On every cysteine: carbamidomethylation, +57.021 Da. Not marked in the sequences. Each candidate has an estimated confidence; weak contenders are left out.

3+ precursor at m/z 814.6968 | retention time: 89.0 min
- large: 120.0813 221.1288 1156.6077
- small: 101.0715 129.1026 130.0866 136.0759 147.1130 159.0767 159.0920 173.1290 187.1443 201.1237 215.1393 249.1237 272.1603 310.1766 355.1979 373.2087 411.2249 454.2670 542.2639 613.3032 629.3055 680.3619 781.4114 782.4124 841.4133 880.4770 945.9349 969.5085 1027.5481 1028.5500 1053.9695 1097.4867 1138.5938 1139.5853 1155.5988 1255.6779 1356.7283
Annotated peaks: 147.11 = y1, 310.18 = y2, 411.22 = y3, 542.26 = y4, 613.30 = y5, 841.41 = y7, 969.51 = y8, 1155.60 = y9, 945.93 = y15++, 1053.97 = y17++, 1097.49 = y18++, 249.12 = b2, 129.10 = y1-H2O, 130.09 = y1-NH3, 221.13 = a2, 120.08 = Imm-F, 136.08 = Imm-Y, 159.09 = Imm-W
Putative peptide: TFSSEEEEANYWKDLAMTYK
Match confidence: 99%
Calculated monoisotopic mass: 2441.0733 Da
Matched intensity: 54%
From protein: Nuclear distribution protein nudE homolog 1 (NDE1, Q9NXR1)
Protein's organism: Homo sapiens
Neutral mass: 2441.069 Da
Probably mixed in: SALTVQFVTGSFIEK/2 at m/z 813.94, with 159.08 = b2, 272.16 = b3, 373.21 = b4, 680.36 = y6, 781.41 = y7, 880.48 = y8, 1027.55 = y9

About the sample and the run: Taxon: Homo sapiens. Conditions of this sample: material: bladder tissue; method: LC-MS/MS, Q Exactive HF. Proteins were cut into peptides with trypsin. Spectra were acquired by HCD fragmentation.